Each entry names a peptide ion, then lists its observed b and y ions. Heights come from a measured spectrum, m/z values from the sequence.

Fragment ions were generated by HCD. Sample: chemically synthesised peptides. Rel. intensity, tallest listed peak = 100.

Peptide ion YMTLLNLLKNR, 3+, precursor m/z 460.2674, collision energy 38
175.119	25	y1
289.162	22	y2
295.111	6	b2
322.216	6	y5++
379.238	16	y6++
417.257	49	y3
435.780	24	y7++
492.322	10	y8++
530.341	71	y4
542.846	6	y9++
608.366	2	y10++
643.425	49	y5
757.468	100	y6
870.552	88	y7
983.636	14	y8
1084.684	6	y9

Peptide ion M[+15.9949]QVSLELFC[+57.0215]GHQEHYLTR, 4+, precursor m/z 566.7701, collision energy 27
175.119	3	y1
276.101	19	b2
276.167	2	y2
375.170	18	b3
389.251	5	y3
434.200	16	y10+++
462.202	5	b4
483.223	23	y11+++
520.917	27	y12+++
542.270	21	y8++
563.932	13	y13+++
570.781	43	y9++
571.589	3	b14+++
575.286	4	b5
601.626	11	y14+++
630.637	40	y15+++
650.796	100	y10++
663.660	19	y16+++
689.373	5	y5
704.328	23	b6
724.330	96	y11++
780.872	46	y12++
817.412	11	b7
818.416	8	y6
845.394	34	y13++
901.936	8	y14++
945.452	16	y15++
946.474	10	y7

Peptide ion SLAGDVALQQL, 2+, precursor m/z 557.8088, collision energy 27
132.102	69	y1
201.123	100	b2
260.160	68	y2
272.160	25	b3
329.182	10	b4
388.219	30	y3
444.209	19	b5
501.303	16	y4
543.277	33	b6
572.340	31	y5
614.314	56	b7
727.398	32	b8
855.457	30	b9
914.494	16	y9
983.516	20	b10